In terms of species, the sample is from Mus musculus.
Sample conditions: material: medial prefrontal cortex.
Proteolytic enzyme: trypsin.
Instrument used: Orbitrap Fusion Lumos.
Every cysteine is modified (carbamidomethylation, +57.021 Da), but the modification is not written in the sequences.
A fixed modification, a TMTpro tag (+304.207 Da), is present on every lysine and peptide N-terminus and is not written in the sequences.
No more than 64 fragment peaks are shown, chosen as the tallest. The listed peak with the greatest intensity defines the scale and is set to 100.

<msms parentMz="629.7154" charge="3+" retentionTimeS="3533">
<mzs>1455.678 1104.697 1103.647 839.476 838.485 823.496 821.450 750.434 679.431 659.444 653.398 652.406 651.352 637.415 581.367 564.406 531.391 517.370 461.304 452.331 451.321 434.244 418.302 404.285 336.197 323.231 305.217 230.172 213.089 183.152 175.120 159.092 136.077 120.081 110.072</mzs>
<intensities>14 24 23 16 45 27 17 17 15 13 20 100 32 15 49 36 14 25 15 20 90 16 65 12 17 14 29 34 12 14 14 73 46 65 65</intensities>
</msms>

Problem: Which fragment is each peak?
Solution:
451.321  y1 +K
564.406  y2 +I
679.431  y3 +D
823.496  y5 +GS
418.302  b1 +L
581.367  b2 +Y
652.406  b3 +A
838.485  b4 +W
1103.647  b7-H2O
136.077  immonium Y
159.092  immonium W
305.217  intact tag

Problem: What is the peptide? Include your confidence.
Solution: LYAWLLGSDIK [0.99]

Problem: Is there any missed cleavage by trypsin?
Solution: Count: 0.

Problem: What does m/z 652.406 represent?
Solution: m/z 652.406, ion b3, the first 3 residues (LYA), charge 1+.

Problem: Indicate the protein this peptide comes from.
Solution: Protein DOP1B (Dop1b, Q3UHQ6), residues 296 to 306.